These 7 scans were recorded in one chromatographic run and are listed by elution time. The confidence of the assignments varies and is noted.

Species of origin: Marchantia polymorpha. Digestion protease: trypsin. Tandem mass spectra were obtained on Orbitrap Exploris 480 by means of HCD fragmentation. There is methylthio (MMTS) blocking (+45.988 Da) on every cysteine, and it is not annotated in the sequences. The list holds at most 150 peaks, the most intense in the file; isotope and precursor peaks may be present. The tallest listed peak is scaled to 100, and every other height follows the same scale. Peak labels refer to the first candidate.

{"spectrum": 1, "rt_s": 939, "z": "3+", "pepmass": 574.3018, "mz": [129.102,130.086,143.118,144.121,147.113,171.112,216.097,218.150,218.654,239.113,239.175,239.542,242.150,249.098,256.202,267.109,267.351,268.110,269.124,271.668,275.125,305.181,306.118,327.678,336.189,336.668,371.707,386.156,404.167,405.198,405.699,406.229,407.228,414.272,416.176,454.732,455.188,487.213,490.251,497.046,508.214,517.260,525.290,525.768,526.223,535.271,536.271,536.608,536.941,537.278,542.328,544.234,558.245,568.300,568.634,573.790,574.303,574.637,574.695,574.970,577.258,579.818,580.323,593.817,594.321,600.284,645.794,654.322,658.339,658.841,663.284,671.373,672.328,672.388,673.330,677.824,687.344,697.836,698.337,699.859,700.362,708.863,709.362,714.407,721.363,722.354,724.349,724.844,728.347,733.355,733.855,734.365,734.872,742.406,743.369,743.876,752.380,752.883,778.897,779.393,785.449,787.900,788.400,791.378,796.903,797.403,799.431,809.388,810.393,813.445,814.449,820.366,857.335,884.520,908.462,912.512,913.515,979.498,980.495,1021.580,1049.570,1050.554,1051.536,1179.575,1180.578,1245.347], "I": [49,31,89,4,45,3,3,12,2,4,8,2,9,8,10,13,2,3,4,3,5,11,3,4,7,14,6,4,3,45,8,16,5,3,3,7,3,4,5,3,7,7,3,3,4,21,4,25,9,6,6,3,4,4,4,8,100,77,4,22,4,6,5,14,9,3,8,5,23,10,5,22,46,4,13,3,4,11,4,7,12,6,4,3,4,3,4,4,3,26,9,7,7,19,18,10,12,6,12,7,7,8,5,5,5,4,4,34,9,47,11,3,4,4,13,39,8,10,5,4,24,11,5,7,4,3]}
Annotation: 147.11 = y1 +K; 218.15 = y2 +A; 305.18 = y3 +S; 406.23 = y4 +T; 535.27 = y5 +E; 672.33 = y6 +H; 336.67 = y6^2; 809.39 = y7 +H; 405.20 = y7^2; 908.46 = y8 +V; 454.73 = y8^2; 979.50 = y9 +A; 490.25 = y9^2; 525.77 = y10^2 +A; 1179.58 = y11 +E; 654.32 = y12^2 +Q; 697.84 = y13^2 +S; 733.36 = y14^2 +A; 536.61 = y15^3 +K(+14.02); 256.20 = b2 +LK(+14.02); 414.27 = b4 +AS; 542.33 = b5 +Q; 271.67 = b5^2; 671.37 = b6 +E; 336.19 = b6^2; 742.41 = b7 +A; 371.71 = b7^2; 813.45 = b8 +A; 912.51 = b9 +V; 1049.57 = b10 +H; 525.29 = b10^2; 593.82 = b11^2 +H; 658.34 = b12^2 +E; 708.86 = b13^2 +T; 752.38 = b14^2 +S; 787.90 = b15^2 +A; 129.10 = y1-H2O; 130.09 = y1-NH3; 517.26 = y5-H2O; 791.38 = y7-H2O; 724.35 = y14-H2O^2; 239.18 = b2-NH3; 327.68 = b6-NH3^2; 699.86 = b13-H2O^2; 743.37 = b14-H2O^2; 778.90 = b15-H2O^2; 785.45 = a8; 884.52 = a9; 1021.58 = a10; 568.30 = p-H2O^3; 574.30 = p^3; 143.12 = internal AV-CO; 171.11 = internal AV; 216.10 = internal SQ; 239.11 = internal HE-CO; 242.15 = internal AAV; 249.10 = internal HE-H2O; 267.11 = internal HE; 275.13 = internal HH; 386.16 = internal HHE-H2O; 404.17 = internal HHE; 416.18 = internal ASQE; 455.19 = internal HETS; 144.12 = internal AV-CO M+1; 268.11 = internal HE M+1; 405.70 = y7^2 M+1; 407.23 = y4 M+1; 536.27 = y5 M+1; 536.94 = y15^3 M+1; 537.28 = y15^3 M+2; 568.63 = p-H2O^3 M+1; 574.64 = p^3 M+1; 574.97 = p^3 M+2; 594.32 = b11^2 M+1; 658.84 = b12^2 M+1; 673.33 = y6 M+1; 698.34 = y13^2 M+1; 709.36 = b13^2 M+1; 724.84 = y14-H2O^2 M+1; 733.86 = y14^2 M+1; 743.88 = b14-H2O^2 M+1; 752.88 = b14^2 M+1; 779.39 = b15-H2O^2 M+1; 788.40 = b15^2 M+1; 810.39 = y7 M+1; 814.45 = b8 M+1; 913.52 = b9 M+1; 980.50 = y9 M+1; 1180.58 = y11 M+1
Possible sequences: {"LK(+14.02)ASQEAAVHHETSAK": 0.85}
Molecular formula: C73H121N23O25
Matched intensity: 88%
Bonds covered: 15 of 15
Stretches of unproven order: none

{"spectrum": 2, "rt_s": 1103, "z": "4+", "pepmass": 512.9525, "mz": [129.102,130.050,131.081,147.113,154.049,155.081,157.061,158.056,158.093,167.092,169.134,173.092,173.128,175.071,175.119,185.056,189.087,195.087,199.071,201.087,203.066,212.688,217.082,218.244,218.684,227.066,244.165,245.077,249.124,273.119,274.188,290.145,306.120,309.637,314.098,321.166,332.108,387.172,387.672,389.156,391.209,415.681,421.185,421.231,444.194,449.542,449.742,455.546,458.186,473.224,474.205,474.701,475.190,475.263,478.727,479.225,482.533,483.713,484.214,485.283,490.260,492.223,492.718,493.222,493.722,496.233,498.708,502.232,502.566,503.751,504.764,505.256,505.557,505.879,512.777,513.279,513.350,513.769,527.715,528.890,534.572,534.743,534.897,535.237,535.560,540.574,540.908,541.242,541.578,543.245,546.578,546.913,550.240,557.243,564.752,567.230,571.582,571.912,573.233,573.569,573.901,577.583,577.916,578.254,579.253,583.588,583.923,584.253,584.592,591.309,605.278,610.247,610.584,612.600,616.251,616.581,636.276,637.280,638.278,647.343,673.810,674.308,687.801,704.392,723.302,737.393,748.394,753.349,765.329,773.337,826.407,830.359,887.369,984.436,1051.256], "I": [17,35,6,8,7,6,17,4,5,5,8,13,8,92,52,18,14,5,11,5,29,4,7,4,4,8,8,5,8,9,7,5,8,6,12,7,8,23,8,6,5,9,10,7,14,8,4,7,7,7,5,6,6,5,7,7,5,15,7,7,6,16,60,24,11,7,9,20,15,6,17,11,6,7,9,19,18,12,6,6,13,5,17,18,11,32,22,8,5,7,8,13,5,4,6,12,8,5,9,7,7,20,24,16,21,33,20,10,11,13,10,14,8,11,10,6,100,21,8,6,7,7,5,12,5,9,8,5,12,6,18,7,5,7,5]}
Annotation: 175.12 = y1 +R; 290.15 = y2 +D; 421.19 = y3 +M; 492.22 = y4 +A; 579.25 = y5 +S; 636.28 = y6 +G; 773.34 = y7 +H; 387.17 = y7^2; 830.36 = y8 +G; 415.68 = y8^2; 887.37 = y9 +G; 444.19 = y9^2; 984.44 = y10 +P; 492.72 = y10^2; 505.88 = y14^3; 534.90 = y15^3 +S; 573.23 = y16^3 +D; 616.25 = y17^3 +E; 203.07 = b2 +DS; 332.11 = b3 +E; 158.09 = y1-NH3; 273.12 = y2-NH3; 475.19 = y4-NH3; 309.64 = y6-H2O^2; 483.71 = y10-H2O^2; 605.28 = y12-H3PO4^2; 673.81 = y13-H3PO4^2; 185.06 = b2-H2O; 314.10 = b3-H2O; 175.07 = a2; 155.08 = internal PG; 167.09 = internal GH-CO; 189.09 = internal SE-CO; 195.09 = internal GH; 199.07 = internal SE-H2O; 217.08 = internal SE; 227.07 = internal ED-H2O; 245.08 = internal ED; 387.67 = y7^2 M+1; 484.21 = y10-H2O^2 M+1; 493.22 = y10^2 M+1; 493.72 = y10^2 M+2; 535.24 = y15^3 M+1; 573.57 = y16^3 M+1; 573.90 = y16^3 M+2; 616.58 = y17^3 M+1; 637.28 = y6 M+1; 638.28 = y6 M+2; 674.31 = y13-H3PO4^2 M+1
Possible sequences: {"DSEDSAHRS(+79.97)PGGHGSAMDR": 0.90}
Molecular formula: C75H118N29O35PS
Matched intensity: 47%
Bonds covered: 14 of 18
Stretches of unproven order: D1-S2, A6-S9

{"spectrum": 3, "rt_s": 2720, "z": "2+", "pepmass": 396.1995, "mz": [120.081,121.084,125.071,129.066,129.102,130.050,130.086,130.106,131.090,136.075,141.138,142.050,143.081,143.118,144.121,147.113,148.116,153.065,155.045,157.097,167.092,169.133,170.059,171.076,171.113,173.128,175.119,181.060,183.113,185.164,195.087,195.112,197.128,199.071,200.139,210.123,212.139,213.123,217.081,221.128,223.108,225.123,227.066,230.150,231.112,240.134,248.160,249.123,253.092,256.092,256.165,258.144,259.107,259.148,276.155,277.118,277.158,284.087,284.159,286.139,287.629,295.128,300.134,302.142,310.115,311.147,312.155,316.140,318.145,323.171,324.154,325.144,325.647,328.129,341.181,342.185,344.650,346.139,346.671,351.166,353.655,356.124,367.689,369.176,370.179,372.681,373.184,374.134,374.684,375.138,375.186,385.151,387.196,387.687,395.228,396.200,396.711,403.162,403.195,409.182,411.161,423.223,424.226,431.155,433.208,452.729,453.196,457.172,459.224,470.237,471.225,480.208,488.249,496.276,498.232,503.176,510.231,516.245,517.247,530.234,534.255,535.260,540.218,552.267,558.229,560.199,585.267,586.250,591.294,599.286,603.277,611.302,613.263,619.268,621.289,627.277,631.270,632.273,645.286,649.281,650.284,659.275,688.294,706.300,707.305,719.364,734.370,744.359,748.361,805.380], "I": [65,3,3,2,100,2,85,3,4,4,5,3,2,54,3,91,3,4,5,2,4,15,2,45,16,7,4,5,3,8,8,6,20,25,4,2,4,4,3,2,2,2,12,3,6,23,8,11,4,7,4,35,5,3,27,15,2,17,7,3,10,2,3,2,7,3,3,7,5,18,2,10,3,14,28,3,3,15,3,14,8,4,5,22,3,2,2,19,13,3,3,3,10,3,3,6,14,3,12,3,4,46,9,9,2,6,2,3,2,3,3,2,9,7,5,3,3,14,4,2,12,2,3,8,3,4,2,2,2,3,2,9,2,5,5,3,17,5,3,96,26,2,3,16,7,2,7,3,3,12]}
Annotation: 147.11 = y1 +K; 276.16 = y2 +E; 423.22 = y3 +F; 552.27 = y4 +E; 621.29 = y5 +S(-18.01); 311.15 = y5^2; 734.37 = y6 +L; 367.69 = y6^2; 171.11 = b2 +GL; 240.13 = b3 +S(-18.01); 369.18 = b4 +E; 516.25 = b5 +F; 645.29 = b6 +E; 129.10 = y1-H2O; 130.09 = y1-NH3; 258.14 = y2-H2O; 534.26 = y4-H2O; 603.28 = y5-H2O; 302.14 = y5-H2O^2; 351.17 = b4-H2O; 498.23 = b5-H2O; 627.28 = b6-H2O; 143.12 = a2; 212.14 = a3; 341.18 = a4; 488.25 = a5; 387.20 = p-H2O^2; 387.69 = p-NH3^2; 396.20 = p^2; 171.08 = internal S(-18.01)E-CO; 181.06 = internal S(-18.01)E-H2O; 183.11 = internal LS(-18.01); 199.07 = internal S(-18.01)E; 249.12 = internal EF-CO; 259.11 = internal EF-H2O; 277.12 = internal EF; 312.16 = internal LS(-18.01)E; 328.13 = internal S(-18.01)EF-H2O; 346.14 = internal S(-18.01)EF; 459.22 = internal LS(-18.01)EF; 120.08 = imm F; 121.08 = imm F M+1; 130.11 = y1-H2O M+1; 131.09 = y1-NH3 M+1; 144.12 = a2 M+1; 148.12 = y1 M+1; 259.15 = y2-H2O M+1; 277.16 = y2 M+1; 342.19 = a4 M+1; 370.18 = b4 M+1; 424.23 = y3 M+1; 517.25 = b5 M+1; 535.26 = y4-H2O M+1
Possible sequences: {"GLS(-18.01)EFEK": 0.90}
Molecular formula: C36H54N8O12
Matched intensity: 58%
Bonds covered: 6 of 6
Stretches of unproven order: none

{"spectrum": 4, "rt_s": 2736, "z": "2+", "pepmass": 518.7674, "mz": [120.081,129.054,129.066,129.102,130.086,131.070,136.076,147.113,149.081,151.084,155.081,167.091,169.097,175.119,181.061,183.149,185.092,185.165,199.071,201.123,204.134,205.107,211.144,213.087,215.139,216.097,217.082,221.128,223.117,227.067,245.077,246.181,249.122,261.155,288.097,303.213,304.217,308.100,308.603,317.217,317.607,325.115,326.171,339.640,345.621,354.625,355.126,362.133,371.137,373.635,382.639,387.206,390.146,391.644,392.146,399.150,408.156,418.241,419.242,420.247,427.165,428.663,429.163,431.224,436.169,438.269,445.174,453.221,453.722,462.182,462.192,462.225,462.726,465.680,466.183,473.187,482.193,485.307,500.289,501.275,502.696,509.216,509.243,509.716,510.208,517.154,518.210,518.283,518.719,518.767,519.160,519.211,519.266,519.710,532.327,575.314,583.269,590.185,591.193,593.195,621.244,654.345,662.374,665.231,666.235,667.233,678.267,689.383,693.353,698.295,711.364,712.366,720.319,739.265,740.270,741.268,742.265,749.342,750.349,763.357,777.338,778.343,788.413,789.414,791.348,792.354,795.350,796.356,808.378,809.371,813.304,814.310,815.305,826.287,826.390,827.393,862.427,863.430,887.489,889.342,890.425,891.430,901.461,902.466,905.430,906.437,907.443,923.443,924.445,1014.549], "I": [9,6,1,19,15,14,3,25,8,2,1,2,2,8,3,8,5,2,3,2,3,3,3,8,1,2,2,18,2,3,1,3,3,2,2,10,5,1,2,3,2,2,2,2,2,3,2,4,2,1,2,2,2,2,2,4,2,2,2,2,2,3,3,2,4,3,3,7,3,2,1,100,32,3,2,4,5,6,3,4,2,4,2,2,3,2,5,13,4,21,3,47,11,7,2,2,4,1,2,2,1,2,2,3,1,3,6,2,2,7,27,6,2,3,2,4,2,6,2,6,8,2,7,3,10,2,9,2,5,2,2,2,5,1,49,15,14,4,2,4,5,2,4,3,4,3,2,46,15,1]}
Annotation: 147.11 = y1 +K; 246.18 = y2 +V; 317.22 = y3 +A; 654.35 = y6 +SE(+21.98)V; 711.36 = y7 +G; 826.39 = y8 +D; 923.44 = y9 +P; 462.23 = y9^2; 211.14 = b2 +LP; 326.17 = b3 +D; 621.24 = b6 +GSE(+21.98); 720.32 = b7 +V; 791.35 = b8 +A; 890.43 = b9 +V; 129.10 = y1-H2O; 130.09 = y1-NH3; 693.35 = y7-H2O; 808.38 = y8-H2O; 809.37 = y8-NH3; 905.43 = y9-H2O; 453.22 = y9-H2O^2; 183.15 = a2; 763.36 = a8; 862.43 = a9; 518.77 = p^2; 185.09 = internal PD-CO; 213.09 = internal PD; 453.72 = y9-H2O^2 M+1; 462.73 = y9^2 M+1; 519.27 = p^2 M+1; 712.37 = y7 M+1; 792.35 = b8 M+1; 827.39 = y8 M+1; 863.43 = a9 M+1; 891.43 = b9 M+1; 906.44 = y9-H2O M+1; 907.44 = y9-H2O M+2; 924.45 = y9 M+1
Possible sequences: {"LPDGSEVAVK, carrying a sodium ion in place of a proton (+21.982 Da) at an undetermined site": 0.90}

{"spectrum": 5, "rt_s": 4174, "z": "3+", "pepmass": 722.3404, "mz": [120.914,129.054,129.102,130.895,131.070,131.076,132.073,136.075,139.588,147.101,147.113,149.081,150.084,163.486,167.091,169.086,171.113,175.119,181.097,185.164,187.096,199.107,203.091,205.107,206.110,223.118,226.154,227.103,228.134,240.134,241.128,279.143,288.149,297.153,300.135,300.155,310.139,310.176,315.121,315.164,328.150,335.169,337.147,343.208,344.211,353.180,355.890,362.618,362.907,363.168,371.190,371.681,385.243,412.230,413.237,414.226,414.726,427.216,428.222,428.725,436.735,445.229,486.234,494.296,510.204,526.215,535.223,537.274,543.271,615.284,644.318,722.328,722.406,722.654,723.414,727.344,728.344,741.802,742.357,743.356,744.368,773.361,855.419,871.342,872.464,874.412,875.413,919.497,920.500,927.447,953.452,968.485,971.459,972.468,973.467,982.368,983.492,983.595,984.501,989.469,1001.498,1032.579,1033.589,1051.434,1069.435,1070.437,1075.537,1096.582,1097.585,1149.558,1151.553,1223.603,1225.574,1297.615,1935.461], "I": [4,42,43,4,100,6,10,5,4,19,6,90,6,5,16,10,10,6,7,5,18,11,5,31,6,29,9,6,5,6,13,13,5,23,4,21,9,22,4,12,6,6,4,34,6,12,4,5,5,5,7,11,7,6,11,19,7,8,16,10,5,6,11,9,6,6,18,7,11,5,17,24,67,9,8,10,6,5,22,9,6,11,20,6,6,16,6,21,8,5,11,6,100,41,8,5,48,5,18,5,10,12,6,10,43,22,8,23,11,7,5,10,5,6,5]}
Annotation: 175.12 = y1 +R; 343.21 = y3 +PA; 510.20 = y4 +S(+79.97); 871.34 = y7 +ETM; 1069.44 = y9 +PT; 535.22 = y9^2; 226.15 = b2 +KP; 742.36 = b7; 371.68 = b7^2; 428.22 = b8^2 +L; 983.49 = b9 +Q; 1096.58 = b10 +I; 412.23 = y4-H3PO4; 543.27 = y5-H3PO4; 644.32 = y6-H3PO4; 773.36 = y7-H3PO4; 874.41 = y8-H3PO4; 971.46 = y9-H3PO4; 1051.43 = y9-H2O; 486.23 = y9-H3PO4^2; 526.22 = y9-H2O^2; 363.17 = b7-NH3^2; 919.50 = b9-CH4SO; 1032.58 = b10-CH4SO; 310.14 = internal PTE-H2O; 328.15 = internal PTE; 353.18 = internal PPGT; 344.21 = y3 M+1; 428.73 = b8^2 M+1; 743.36 = b7 M+1; 875.41 = y8-H3PO4 M+1; 920.50 = b9-CH4SO M+1; 972.47 = y9-H3PO4 M+1; 973.47 = y9-H3PO4 M+2; 984.50 = b9 M+1; 1033.59 = b10-CH4SO M+1; 1070.44 = y9 M+1; 1097.59 = b10 M+1
Possible sequences: {"KPPGTM(+15.99)NLQIPTETMS(+79.97)PAR": 0.80, "KPP(+15.99)GTMNLQIPTETMS(+79.97)PAR": 0.15}
The peaks do not settle the modification site.

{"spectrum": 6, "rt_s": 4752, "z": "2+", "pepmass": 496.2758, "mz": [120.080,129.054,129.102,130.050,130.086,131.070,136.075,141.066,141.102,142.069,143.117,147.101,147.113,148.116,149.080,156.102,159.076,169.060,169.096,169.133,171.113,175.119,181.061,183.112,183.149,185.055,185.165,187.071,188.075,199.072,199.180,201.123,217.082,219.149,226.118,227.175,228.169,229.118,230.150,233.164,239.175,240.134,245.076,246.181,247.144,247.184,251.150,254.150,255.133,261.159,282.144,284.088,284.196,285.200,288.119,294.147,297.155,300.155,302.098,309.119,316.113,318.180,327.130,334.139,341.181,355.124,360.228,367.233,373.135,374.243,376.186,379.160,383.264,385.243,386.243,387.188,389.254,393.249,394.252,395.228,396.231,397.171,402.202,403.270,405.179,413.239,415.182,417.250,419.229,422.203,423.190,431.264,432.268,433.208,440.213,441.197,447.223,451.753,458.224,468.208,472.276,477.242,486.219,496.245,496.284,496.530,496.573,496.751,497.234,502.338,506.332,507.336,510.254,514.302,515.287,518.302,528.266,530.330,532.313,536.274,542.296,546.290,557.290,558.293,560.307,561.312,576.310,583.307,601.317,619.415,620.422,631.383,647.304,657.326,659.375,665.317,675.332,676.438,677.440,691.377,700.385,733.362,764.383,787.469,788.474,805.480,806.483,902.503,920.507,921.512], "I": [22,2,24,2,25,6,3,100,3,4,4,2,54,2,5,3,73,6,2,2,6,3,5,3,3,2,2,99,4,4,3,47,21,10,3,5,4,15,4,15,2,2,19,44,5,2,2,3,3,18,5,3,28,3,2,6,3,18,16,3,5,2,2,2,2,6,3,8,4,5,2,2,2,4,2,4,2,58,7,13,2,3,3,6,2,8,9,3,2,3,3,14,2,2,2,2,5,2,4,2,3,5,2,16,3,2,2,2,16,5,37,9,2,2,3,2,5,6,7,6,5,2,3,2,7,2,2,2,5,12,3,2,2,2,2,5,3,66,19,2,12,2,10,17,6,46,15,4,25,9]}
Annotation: 147.11 = y1 +K; 246.18 = y2 +V; 393.25 = y3 +F; 506.33 = y4 +L; 619.42 = y5 +L; 676.44 = y6 +G; 805.48 = y7 +E; 920.51 = y8 +D; 187.07 = b2 +AD; 316.11 = b3 +E; 373.14 = b4 +G; 486.22 = b5 +L; 129.10 = y1-H2O; 130.09 = y1-NH3; 228.17 = y2-H2O; 787.47 = y7-H2O; 902.50 = y8-H2O; 451.75 = y8-H2O^2; 169.06 = b2-H2O; 355.12 = b4-H2O; 468.21 = b5-H2O; 159.08 = a2; 288.12 = a3; 458.22 = a5; 143.12 = internal GL-CO; 171.11 = internal GL; 199.18 = internal LL-CO; 217.08 = internal DE-CO; 219.15 = internal FV-CO; 227.18 = internal LL; 233.16 = internal LF-CO; 245.08 = internal DE; 247.14 = internal FV; 261.16 = internal LF; 282.14 = internal EGL-H2O; 284.09 = internal DEG-H2O; 284.20 = internal GLL; 300.16 = internal EGL; 302.10 = internal DEG; 360.23 = internal LFV; 374.24 = internal LLF; 413.24 = internal EGLL; 415.18 = internal DEGL; 431.26 = internal GLLF; 120.08 = imm F; 148.12 = y1 M+1; 188.08 = b2 M+1; 247.18 = y2 M+1; 285.20 = internal GLL M+1; 394.25 = y3 M+1; 432.27 = internal GLLF M+1; 507.34 = y4 M+1; 620.42 = y5 M+1; 677.44 = y6 M+1; 788.47 = y7-H2O M+1; 806.48 = y7 M+1; 921.51 = y8 M+1
Possible sequences: {"ADEGLLFVK": 0.99}
Molecular formula: C46H74N10O14
Matched intensity: 65%
Bonds covered: 8 of 8
Stretches of unproven order: none

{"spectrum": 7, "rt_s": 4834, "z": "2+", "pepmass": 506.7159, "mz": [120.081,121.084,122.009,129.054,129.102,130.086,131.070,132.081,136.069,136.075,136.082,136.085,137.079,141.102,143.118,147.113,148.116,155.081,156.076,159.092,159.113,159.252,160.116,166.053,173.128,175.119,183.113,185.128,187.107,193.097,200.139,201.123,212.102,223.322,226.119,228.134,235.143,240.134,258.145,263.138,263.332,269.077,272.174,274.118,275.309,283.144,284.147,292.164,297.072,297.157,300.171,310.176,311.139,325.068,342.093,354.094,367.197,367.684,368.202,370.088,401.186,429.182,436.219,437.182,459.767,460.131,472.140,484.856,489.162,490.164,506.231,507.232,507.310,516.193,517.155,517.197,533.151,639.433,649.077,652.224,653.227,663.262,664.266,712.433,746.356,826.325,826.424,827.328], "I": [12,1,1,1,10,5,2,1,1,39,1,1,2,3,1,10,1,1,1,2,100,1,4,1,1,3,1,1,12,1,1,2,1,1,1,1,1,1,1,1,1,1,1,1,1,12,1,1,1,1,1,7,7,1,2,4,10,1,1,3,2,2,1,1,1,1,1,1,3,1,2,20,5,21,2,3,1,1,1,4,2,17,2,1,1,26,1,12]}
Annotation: 147.11 = y1 +K; 310.18 = y2 +Y; 367.20 = y3 +G; 516.19 = y4 +C; 663.26 = y5 +F; 826.33 = y6 +Y; 187.11 = b2 +SV; 129.10 = y1-H2O; 130.09 = y1-NH3; 292.16 = y2-H2O; 159.11 = a2; 235.14 = internal VY-CO; 263.14 = internal VY; 269.08 = internal FC-CO; 283.14 = internal YF-CO; 297.07 = internal FC; 311.14 = internal YF; 354.09 = internal FCG; 370.09 = internal CGY; 517.16 = internal YFCG; 120.08 = imm F; 136.08 = imm Y; 121.08 = imm F M+1; 137.08 = imm Y M+1; 148.12 = y1 M+1; 160.12 = a2 M+1; 284.15 = internal YF-CO M+1; 368.20 = y3 M+1; 517.20 = y4 M+1; 664.27 = y5 M+1; 827.33 = y6 M+1
Possible sequences: {"SVYFCGYK": 0.99}
Molecular formula: C47H65N9O12S2
Matched intensity: 78%
Bonds covered: 6 of 7
Stretches of unproven order: S1-V2